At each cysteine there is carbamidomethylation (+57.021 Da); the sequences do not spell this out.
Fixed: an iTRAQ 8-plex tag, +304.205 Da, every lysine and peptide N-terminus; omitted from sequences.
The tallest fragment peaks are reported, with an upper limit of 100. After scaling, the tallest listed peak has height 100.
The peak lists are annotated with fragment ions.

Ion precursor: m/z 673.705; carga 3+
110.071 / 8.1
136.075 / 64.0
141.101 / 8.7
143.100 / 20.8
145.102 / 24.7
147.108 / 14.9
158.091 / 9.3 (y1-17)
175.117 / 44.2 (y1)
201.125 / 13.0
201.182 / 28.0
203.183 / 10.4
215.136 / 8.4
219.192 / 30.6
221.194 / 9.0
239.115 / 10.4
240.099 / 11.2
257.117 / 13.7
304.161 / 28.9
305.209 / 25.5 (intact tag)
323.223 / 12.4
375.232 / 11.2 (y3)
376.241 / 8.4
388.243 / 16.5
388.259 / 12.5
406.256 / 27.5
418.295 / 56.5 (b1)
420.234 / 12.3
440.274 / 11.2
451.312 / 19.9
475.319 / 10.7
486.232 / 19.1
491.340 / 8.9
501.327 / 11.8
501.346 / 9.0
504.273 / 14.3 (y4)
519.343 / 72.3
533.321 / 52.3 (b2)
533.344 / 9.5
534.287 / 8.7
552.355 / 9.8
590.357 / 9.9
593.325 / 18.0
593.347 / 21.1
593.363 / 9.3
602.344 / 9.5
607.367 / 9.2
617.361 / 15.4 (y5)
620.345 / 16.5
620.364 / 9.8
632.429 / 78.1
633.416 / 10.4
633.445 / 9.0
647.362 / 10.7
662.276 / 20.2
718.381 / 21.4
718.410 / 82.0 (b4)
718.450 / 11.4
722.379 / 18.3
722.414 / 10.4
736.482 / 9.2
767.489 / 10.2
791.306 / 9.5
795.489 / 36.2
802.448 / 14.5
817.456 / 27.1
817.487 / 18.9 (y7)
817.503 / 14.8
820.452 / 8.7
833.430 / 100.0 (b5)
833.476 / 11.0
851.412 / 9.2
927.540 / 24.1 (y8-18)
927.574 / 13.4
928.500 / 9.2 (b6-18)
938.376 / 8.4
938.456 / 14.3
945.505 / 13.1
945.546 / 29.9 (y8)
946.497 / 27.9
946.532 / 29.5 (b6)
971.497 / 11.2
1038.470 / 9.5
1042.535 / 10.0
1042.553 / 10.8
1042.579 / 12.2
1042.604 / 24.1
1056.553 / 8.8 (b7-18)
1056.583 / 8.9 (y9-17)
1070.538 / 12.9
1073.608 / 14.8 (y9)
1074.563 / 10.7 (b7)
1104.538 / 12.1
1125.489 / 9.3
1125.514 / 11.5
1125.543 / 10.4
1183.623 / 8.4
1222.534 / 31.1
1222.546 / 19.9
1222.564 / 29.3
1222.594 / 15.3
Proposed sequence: IDGQDIQQVTLESLR
Confidence in the match: firm
Not ruled out: none found
Modifications: only the fixed ones
Chemical formula: C79[13C]7H147N24[15N]O30
Backbone bonds with an ion: 11 of 14
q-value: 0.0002
Measured neutral mass: 2018.093 Da
Order not fixed by the main ion series: G3-Q4, V9-T10, S13-L14

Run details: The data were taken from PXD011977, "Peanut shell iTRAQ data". The sample is from Arachis hypogaea. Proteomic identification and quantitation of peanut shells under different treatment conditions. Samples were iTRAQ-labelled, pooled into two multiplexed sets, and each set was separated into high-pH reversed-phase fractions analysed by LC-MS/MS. Sample details: run type: fraction series; material: shell; extract: high-pH reversed-phase peptide fraction; itraq channels: mixed treatment conditions. enzyme=trypsin. Instrument of acquisition: TripleTOF 5600.